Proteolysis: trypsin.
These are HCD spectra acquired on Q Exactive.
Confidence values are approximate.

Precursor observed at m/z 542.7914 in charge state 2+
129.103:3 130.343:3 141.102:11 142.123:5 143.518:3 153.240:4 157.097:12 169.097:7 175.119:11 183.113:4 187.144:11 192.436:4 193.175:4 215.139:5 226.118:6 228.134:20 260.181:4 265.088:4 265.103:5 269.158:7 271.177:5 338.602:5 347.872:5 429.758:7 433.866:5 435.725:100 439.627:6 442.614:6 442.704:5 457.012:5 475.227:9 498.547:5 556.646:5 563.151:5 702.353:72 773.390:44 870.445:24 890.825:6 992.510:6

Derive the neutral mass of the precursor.
First m/z − 1.00728, then × 2: 1083.568 Da.

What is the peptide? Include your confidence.
LTPAGAVNGER
How sure: very high

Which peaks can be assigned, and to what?
435.725 is y9++; 702.353 is y7; 773.390 is y8; 870.445 is y9; 228.134 is int. GAV; 141.102 is int. PA-CO; 187.144 is a2; 175.119 is y1; 475.227 is y4; 169.097 is int. PA; 226.118 is int. PAG; 215.139 is b2

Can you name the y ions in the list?
y1, y4, y7, y8 and y9.